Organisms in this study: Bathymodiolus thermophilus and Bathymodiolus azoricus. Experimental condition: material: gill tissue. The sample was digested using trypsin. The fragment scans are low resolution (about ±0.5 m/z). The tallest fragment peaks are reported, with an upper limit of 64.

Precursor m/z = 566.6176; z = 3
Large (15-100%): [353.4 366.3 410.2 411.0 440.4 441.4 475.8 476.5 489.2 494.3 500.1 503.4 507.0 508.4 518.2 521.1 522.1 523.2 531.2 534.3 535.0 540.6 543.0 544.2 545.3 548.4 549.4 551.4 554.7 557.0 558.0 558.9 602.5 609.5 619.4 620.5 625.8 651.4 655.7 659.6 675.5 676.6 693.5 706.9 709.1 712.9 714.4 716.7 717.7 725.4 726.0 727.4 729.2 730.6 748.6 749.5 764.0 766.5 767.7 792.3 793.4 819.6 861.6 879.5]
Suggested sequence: TFVTIMGEAEANSTVK, 0.90
Calculated mass: 1696.8342 Da | Precursor mass error: -1.9 ppm | Explained intensity: 36% | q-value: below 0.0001 | Precursor neutral mass: 1696.831 Da
Fragment assignments: 619.4 is y6; 748.6 is y7; 548.4 is y5; 879.5 is b8; 475.8 is b9²⁺; 819.6 is y8; 725.4 is y14²⁺; 410.2 is y8²⁺; 620.5 is y6 13C; 749.5 is y7 13C; 693.5 is b6; 540.6 is b10²⁺; 861.6 is b8-H2O; 676.6 is b13²⁺; 440.4 is b8²⁺; 675.5 is b6-H2O; 503.4 is y10²⁺; 602.5 is y6-NH3